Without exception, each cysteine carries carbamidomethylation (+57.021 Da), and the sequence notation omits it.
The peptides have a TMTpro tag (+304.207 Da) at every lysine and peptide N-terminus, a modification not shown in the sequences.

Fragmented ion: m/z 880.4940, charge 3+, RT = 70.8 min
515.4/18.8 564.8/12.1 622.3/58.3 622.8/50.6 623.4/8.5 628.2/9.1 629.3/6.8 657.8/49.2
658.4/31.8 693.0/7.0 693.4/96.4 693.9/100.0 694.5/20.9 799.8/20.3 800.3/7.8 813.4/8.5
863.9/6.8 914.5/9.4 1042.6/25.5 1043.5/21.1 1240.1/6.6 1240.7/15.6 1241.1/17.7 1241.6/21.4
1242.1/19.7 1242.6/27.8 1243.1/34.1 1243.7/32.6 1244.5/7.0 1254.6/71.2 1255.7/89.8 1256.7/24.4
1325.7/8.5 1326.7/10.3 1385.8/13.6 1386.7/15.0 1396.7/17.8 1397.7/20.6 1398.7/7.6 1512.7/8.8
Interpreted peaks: {"y6": 629.3, "y8": 813.4, "y9": 914.5, "y11": 1042.6, "y13": 1254.6, "y13++": 628.2, "y14": 1325.7, "y15": 1396.7, "b3++": 515.4, "b4++": 564.8, "b5": 1243.7, "b5++": 622.3, "b6++": 657.8, "b7": 1385.8, "b7++": 693.4, "b9++": 799.8, "b11++": 863.9, "y11 13C": 1043.5, "b5 13C": 1244.5}
Call: KYEVDAAPDGATALQLAAAR
Confidence: highly likely
PTMs: only the fixed ones
Elemental formula: C104[13C]14H193N27[15N]4O36
Monoisotopic mass: 2638.4576 Da
Error: +1.0 ppm
Bond coverage: 9 of 19
Protein match: Transcriptional regulatory protein KdpE (KY5_6004, A0A291QHE9)
Location: 39-58
Taxon: Streptomyces formicae
Observed mass: 2638.460 Da

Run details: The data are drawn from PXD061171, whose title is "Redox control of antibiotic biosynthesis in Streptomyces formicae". Taxonomy: Streptomyces formicae. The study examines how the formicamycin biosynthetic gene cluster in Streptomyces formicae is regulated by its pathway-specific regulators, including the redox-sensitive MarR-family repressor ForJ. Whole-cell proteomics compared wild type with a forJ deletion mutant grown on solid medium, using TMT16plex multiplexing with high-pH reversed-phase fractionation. Conditions of this sample: material: whole-cell biomass; medium: SFM agar; time: 5 days growth. Protein cleavage by trypsin. Run on Orbitrap Eclipse, fragmented with CID. The fragment scans are low resolution (about ±0.5 m/z).